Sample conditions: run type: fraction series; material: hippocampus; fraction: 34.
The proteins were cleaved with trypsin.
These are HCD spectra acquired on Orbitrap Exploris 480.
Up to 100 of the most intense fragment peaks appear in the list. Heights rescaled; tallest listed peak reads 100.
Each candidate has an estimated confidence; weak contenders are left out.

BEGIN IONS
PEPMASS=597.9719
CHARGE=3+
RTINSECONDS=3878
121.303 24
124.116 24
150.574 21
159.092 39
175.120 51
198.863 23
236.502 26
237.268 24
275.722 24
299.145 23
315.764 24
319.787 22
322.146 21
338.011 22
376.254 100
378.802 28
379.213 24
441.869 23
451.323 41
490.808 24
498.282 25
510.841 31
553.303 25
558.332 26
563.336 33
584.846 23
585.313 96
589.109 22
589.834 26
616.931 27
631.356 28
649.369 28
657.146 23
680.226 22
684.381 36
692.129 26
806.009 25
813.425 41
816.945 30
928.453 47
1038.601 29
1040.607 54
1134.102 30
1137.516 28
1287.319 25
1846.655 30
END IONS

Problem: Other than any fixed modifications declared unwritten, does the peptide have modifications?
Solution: Yes, modified as follows: a TMTpro tag on the N-terminus.

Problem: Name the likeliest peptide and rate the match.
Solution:
  [TMTpro]-AWSSQDEVSSHVR (99%)

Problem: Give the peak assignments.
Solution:
175.120 y(1)
498.282 y(4)
585.313 y(5)
684.381 y(6)
813.425 y(7)
928.453 y(8)
376.254 b(1)
649.369 b(3)
631.356 b(3)-H2O
159.092 W immonium

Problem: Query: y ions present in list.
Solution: y1, y4, y5, y6, y7 and y8.

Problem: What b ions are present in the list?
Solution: b1 and b3.